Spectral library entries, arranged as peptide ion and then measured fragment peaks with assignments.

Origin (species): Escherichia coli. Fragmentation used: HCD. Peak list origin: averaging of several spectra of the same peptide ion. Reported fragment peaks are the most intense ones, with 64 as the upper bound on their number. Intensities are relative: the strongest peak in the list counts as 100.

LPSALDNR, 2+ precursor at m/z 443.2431
120.081  5
126.055  3
129.102  10
130.087  4
131.082  3 "internal SA-28"
136.076  4
147.113  5
155.082  2
157.097  16 "internal PS-28"
157.134  3
158.092  3 "y_1-17"
159.077  3 "internal SA"
167.082  5 "internal PS-18"
169.098  3
175.119  18 "y_1"
183.113  2
183.149  19 "a_2"
185.092  14 "internal PS"
185.165  2
199.108  2
199.181  12
201.123  2
211.144  10 "b_2"
227.176  3
238.119  7 "internal PSA-18"
244.166  3
246.156  5
255.108  3
256.129  9 "internal PSA"
261.156  2
272.135  10 "y_2-17"
289.162  71 "y_2"
289.199  3
298.176  2 "b_3"
302.506  3
341.218  3 "a_4"
369.213  3 "b_4"
371.240  3
377.700  2 "y_7-18(2+)"
386.701  33 "y_7(2+)"
394.210  4
404.190  9 "y_3"
456.293  3
457.296  4
484.241  7 "internal PSALD"
515.295  4
517.272  16 "y_4"
543.325  2
544.330  3
561.314  4
588.310  36 "y_5"
602.326  4
640.346  2
641.349  4
657.358  11
658.375  21
674.367  3
675.343  100 "y_6"
685.328  6
690.361  4
755.377  2
771.454  5
772.395  29 "y_7"
787.417  8
Conf.: 0.99

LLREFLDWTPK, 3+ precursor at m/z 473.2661
101.072  4
102.056  6 "imm(E)"
104.053  6
110.072  5
115.087  4
116.071  26
120.081  33 "imm(F)"
129.103  22 "y_1-18"
130.066  16
130.087  8 "y_1-17"
136.076  7
143.118  5
147.077  4
147.113  19 "y_1"
155.082  4
159.092  15 "imm(W)"
169.134  9
171.113  4
175.120  7
183.150  14
197.129  5
199.088  41
199.181  12 "a_2"
201.124  5
211.145  11
215.140  7
217.134  19
226.156  16 "y_2-18"
229.118  4
229.155  100
233.165  5
244.132  8
244.166  88 "y_2"
245.130  13
257.637  4 "y_4-17(2+)"
263.147  7
274.120  4
301.188  5
302.114  5
316.201  42
326.171  4
345.214  14 "y_3"
372.743  22
376.225  5
383.277  5 "b_3"
484.324  4 "a_4"
512.320  11 "b_4"
513.282  7 "y_4-18"
518.310  6
531.293  12 "y_4"
596.311  6 "y_9(2+)"
628.310  4 "y_5-18"
631.395  20 "a_5"
646.321  26 "y_5"
652.855  11 "y_10(2+)"
659.389  40 "b_5"
661.328  7
685.364  4
744.478  4 "a_6"
759.405  5 "y_6"
772.475  4 "b_6"
774.416  12
887.500  9 "b_7"
1061.540  5
Conf.: 0.99